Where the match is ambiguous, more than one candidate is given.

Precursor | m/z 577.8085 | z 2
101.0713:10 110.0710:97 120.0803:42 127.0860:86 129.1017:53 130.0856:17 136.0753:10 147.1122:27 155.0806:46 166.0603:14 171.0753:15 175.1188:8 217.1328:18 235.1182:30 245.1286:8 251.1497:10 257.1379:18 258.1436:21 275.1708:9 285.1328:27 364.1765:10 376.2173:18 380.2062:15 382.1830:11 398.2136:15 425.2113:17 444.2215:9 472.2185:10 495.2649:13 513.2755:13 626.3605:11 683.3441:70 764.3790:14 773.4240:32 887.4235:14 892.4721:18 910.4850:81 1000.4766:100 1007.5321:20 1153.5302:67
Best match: FPHFIHTQK
How sure: very high, 99%
Formula: C56H79N15O12 | Precursor error: -0.7 ppm | Share of listed intensity explained: 56% | Bond coverage: 8 of 8 | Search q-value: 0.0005 | Precursor neutral mass: 1153.602 Da
Peaks accounted for:
101.0713 10 imm. Q
110.0710 97 imm. H
120.0803 42 imm. F
127.0860 86 none
129.1017 53 y1-18
130.0856 17 y1-17
136.0753 10 none
147.1122 27 y1
155.0806 46 none
166.0603 14 none
171.0753 15 none
175.1188 8 none
217.1328 18 a2
235.1182 30 int PH
245.1286 8 b2
251.1497 10 int IH
257.1379 18 y4(2+)
258.1436 21 y2-17
275.1708 9 y2
285.1328 27 int HF
364.1765 10 b3-18
376.2173 18 y3
380.2062 15 none
382.1830 11 b3
398.2136 15 int HFI
425.2113 17 none
444.2215 9 none
472.2185 10 none
495.2649 13 y4-18
513.2755 13 y4
626.3605 11 y5
683.3441 70 none
764.3790 14 none
773.4240 32 y6
887.4235 14 none
892.4721 18 y7-18
910.4850 81 y7
1000.4766 100 none
1007.5321 20 y8
1153.5302 67 none

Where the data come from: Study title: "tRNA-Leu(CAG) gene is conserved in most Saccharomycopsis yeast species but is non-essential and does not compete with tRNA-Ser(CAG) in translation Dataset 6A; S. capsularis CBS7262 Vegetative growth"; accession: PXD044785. The analysed material came from Saccharomycopsis capsularis. Recorded for this sample: strain: CBS7262; material: cells; time: vegetative growth, 3 days; medium: YPD agar. Digestion of the proteins employed trypsin. Data were collected on Q Exactive. Multiply charged fragments may be listed at their singly charged m/z, since the data were charge-deconvoluted.